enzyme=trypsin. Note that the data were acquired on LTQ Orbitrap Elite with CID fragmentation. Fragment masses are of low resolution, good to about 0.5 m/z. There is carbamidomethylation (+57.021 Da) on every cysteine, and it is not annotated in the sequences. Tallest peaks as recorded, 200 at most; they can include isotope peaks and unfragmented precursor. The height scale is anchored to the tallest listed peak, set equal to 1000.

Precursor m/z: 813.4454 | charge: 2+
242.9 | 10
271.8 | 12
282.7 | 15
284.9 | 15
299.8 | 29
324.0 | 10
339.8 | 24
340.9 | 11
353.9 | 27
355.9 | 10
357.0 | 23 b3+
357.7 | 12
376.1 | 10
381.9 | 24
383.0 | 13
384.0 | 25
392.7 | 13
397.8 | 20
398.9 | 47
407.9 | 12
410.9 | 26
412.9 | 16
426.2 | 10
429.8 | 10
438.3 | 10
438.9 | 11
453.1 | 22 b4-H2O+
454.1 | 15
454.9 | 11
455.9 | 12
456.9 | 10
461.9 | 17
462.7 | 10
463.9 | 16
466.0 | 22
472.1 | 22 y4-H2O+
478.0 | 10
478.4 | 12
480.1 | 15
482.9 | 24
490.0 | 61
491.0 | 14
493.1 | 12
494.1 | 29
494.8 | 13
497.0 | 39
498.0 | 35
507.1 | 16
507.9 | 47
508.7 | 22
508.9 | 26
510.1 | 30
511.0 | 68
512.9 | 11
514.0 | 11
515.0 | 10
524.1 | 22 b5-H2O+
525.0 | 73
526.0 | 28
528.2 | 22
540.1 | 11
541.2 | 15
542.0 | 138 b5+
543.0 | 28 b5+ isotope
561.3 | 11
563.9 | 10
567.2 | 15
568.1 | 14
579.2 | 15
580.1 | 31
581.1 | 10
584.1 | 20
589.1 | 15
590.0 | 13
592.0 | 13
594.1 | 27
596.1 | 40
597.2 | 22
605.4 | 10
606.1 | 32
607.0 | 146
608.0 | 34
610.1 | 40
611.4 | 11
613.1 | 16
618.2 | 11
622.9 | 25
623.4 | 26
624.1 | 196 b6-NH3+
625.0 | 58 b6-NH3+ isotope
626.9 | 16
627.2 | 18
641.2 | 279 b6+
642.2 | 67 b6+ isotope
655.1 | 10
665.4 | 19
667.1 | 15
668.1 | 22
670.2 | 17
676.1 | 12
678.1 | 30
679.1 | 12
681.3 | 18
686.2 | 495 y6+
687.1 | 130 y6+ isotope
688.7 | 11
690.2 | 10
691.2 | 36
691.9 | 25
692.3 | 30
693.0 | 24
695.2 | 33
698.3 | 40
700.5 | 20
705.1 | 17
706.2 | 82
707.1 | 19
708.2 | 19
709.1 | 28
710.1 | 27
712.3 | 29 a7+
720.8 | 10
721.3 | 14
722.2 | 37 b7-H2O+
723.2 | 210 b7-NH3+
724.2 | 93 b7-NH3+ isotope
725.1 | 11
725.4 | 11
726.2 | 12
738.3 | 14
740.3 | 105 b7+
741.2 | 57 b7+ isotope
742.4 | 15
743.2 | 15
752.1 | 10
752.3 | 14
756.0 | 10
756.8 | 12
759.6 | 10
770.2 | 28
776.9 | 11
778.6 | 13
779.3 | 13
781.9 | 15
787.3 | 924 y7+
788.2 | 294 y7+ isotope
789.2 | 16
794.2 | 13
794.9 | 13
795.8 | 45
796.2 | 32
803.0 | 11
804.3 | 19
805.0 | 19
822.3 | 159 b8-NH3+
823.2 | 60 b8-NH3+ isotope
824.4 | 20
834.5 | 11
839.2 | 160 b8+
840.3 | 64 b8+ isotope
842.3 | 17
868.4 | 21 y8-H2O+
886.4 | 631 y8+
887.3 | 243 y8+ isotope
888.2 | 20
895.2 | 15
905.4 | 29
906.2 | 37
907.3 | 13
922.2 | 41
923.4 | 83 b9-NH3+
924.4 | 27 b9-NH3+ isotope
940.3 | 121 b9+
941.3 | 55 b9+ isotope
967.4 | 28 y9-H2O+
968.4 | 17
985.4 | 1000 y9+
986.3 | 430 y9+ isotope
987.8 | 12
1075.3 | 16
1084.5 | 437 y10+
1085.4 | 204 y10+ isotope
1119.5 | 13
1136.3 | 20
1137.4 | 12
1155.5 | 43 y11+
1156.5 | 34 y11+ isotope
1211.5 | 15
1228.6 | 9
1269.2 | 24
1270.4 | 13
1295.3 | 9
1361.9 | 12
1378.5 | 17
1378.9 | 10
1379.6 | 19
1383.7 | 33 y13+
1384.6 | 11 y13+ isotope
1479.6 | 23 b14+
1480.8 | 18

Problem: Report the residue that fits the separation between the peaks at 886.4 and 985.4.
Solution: gap=99.0; residue=valine (V); residue mass=99.1

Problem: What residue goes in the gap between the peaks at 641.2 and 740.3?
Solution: The step is 99.1; valine (V) has residue mass 99.1 and matches it.

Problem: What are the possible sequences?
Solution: LENNAVVVTPVNQTK
Match probability: 99%

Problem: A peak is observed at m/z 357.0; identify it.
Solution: m/z 357.0: b3+, the first 3 residues (LEN), charge 1+.

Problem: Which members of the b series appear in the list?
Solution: b3, b5, b6, b7, b8, b9 and b14.

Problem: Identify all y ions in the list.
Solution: y6, y7, y8, y9, y10, y11 and y13.